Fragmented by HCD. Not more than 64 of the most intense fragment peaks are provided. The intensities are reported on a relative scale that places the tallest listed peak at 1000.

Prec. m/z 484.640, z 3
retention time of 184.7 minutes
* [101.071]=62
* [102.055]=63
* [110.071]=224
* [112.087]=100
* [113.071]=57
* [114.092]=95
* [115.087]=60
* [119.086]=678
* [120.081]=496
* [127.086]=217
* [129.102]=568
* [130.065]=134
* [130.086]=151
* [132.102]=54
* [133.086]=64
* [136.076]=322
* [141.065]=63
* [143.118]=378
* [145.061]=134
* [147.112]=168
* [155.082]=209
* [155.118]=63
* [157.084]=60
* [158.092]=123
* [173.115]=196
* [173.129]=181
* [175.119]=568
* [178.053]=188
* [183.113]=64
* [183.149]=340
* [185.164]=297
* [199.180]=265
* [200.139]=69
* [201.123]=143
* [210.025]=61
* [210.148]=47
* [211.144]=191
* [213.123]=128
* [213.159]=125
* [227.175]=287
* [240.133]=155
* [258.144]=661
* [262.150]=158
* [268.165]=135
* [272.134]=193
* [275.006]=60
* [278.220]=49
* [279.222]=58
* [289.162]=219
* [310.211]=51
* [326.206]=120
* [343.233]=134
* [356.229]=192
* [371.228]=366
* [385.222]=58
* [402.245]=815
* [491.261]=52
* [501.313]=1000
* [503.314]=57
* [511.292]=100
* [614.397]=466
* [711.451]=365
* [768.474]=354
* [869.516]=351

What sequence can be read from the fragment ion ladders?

The precursor m/z of 484.640 at charge 3+ translates to a neutral mass of 1450.898 Da.

y ladder, starting at 19.018 for water plus a proton, read from the C-terminus:
y1 175.119: +156.101 = R
y2 289.162: +114.043 = N
y3 402.245: +113.083 = L/I
y4 501.313: +99.068 = V
y5 614.397: +113.084 = L/I
y6 711.451: +97.054 = P
y7 768.474: +57.023 = G
y8 869.516: +101.042 = T
The whole peptide (MH+) lies 582.39 above the last y ion, matching a gap (residues unknown)

b series, read from the N-terminus, starting from a proton (1.007):
b2 145.061: +144.054 = a gap, perhaps G + S
b3 258.144: +113.083 = L/I
b4 371.228: +113.084 = L/I

Given the precursor mass, the b ion at 371.228 and the y ion at 869.516 break bonds that are 212.17 apart: a gap, perhaps L/I + V

Result: <144.054>LL<212.17>TGPLVLNR, incomplete where a mass is shown. I and L are not distinguished.

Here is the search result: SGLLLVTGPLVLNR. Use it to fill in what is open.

144.054 = SG (calculated 144.053)
212.17 = LV (calculated 212.152)
The whole peptide comes to 1450.887 Da, against 1450.898 measured.

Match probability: 90%
Fragment ions:
501.313: y(4)
402.245: y(3)
258.144: b(3)
175.119: y(1)
614.397: y(5)
371.228: b(4)
711.451: y(6)
768.474: y(7)
869.516: y(8)
183.149: int PL-CO
185.164: int LV-CO
227.175: int LL
199.180: int LL-CO
289.162: y(2)
127.086: int GP-CO
155.082: int GP
272.134: y(2)-NH3
356.229: y(6)²⁺
211.144: int PL
173.129: int VT-CO
240.133: b(3)-H2O
201.123: int VT
268.165: int GPL
145.061: b(2)
343.233: a(4)
213.159: int LV
158.092: y(1)-NH3
112.087: R-NH3 immonium
183.113: int VT-H2O
385.222: y(3)-NH3
310.211: int PLV